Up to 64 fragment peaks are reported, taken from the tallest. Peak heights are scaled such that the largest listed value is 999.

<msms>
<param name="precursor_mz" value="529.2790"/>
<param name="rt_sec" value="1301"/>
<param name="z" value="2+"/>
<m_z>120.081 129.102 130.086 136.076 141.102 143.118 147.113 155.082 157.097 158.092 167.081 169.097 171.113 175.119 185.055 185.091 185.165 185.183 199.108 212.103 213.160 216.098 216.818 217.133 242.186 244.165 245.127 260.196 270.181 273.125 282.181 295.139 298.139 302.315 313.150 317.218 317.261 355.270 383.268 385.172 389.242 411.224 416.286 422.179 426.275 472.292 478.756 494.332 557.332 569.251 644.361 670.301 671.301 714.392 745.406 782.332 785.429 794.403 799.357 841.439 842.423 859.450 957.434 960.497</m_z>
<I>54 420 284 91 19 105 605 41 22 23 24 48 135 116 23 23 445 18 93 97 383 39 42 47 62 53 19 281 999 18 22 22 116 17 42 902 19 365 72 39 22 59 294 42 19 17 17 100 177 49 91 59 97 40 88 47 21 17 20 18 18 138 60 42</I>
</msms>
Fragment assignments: 147.113 = y1+ | 260.196 = y2+ | 389.242 = y3+ | 557.332 = y5+ | 644.361 = y6+ | 745.406 = y7+ | 859.450 = y8+ | 478.756 = y9++ | 199.108 = b2+ | 313.150 = b3+ | 129.102 = y1-H2O+ | 130.086 = y1-NH3+ | 242.186 = y2-H2O+ | 841.439 = y8-H2O+ | 842.423 = y8-NH3+ | 295.139 = b3-H2O+ | 171.113 = a2+ | 298.139 = int(PAE) | 385.172 = int(SPAE) | 411.224 = int(PAEL)
Peptide: TPNTSPAELK (0.99)
Modified residues: none; Elemental formula: C45H76N12O17; Error: -1.6 ppm; Matched intensity: 35%; Protein match: Vitamin D-binding protein (Gc, P21614); Organism: Mus musculus; Observed mass: 1056.543 Da; Order not fixed by the main ion series: P6-A7

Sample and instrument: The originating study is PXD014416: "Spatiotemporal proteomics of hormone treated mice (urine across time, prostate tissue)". Sample species: Mus musculus. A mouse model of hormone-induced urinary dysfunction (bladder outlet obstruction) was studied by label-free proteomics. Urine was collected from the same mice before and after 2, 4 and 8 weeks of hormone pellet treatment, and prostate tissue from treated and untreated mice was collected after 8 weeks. The sample: material: prostate; treatment: untreated; time: 8 weeks. The peptides come from proteins digested with trypsin. The instrument in this experiment was Q Exactive; ions were fragmented by HCD.